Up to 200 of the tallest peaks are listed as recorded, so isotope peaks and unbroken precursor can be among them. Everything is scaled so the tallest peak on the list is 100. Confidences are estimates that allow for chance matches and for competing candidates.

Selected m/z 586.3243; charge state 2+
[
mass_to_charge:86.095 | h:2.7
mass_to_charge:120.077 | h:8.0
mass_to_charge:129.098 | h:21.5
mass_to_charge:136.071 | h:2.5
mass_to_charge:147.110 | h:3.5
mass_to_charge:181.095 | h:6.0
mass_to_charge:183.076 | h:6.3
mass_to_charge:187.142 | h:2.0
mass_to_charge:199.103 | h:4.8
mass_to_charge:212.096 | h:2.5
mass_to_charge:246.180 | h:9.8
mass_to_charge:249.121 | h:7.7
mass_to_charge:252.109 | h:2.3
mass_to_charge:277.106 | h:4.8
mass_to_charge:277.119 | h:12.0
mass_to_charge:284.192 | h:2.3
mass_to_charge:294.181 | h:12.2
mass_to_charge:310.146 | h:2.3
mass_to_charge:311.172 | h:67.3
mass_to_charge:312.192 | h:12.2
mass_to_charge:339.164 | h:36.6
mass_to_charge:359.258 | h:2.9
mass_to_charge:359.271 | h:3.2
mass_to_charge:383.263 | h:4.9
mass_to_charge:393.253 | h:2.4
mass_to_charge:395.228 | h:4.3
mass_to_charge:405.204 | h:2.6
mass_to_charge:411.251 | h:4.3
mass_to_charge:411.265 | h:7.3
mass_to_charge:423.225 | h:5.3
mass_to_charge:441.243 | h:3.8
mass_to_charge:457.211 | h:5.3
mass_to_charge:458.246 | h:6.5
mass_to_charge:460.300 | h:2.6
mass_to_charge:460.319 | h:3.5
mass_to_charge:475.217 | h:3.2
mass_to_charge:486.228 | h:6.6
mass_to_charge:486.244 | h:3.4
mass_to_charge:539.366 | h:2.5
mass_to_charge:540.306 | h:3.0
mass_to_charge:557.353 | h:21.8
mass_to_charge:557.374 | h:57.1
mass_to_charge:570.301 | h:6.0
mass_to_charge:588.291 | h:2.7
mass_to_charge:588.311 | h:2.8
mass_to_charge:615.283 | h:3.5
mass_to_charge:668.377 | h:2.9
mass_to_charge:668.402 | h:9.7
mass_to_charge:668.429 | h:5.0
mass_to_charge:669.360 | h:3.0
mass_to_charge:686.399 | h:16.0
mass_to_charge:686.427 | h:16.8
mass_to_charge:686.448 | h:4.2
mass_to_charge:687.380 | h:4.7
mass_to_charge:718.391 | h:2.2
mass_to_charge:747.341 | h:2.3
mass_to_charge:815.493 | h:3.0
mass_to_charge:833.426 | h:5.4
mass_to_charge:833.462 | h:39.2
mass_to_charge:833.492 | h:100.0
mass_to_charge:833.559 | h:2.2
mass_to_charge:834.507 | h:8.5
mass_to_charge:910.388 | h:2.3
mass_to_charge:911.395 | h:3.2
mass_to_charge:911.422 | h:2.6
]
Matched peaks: 833.492: y7, 311.172: a4, 557.374: y5, 339.164: b4, 686.399: y6, 312.192: internal-PTI, 294.181: internal-PTI-H2O, 277.119: internal-FE, 246.180: y2, 668.402: y6-H2O, 486.228: b5, 183.076: b2, 460.319: y4, 615.283: b6, 359.271: y3, 475.217: internal-FEPT, 86.095: immonium L/I, 539.366: y5-H2O
Candidate peptides:
1. (pyro)-QAGVFEPTIVK, probability 0.99
Modified residues: cyclisation to pyroglutamate on the N-terminus | Molecular formula: C55H86N12O16 | Calculated mass: 1170.6285 Da | Mass error: +4.8 ppm | Share of listed intensity explained: 57% | Bond coverage: 7 of 10 | Species: Homo sapiens | Precursor neutral mass: 1170.634 Da | Order not fixed by the main ion series: Q1-A2, G3-V4, V10-K11

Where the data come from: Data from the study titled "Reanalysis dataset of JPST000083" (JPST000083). Derived from Homo sapiens. The sample: strain: 414C2 induced pluripotent stem cell line; material: cells. Cleavage enzyme: trypsin. The experiment used TripleTOF 5600 as its mass spectrometer.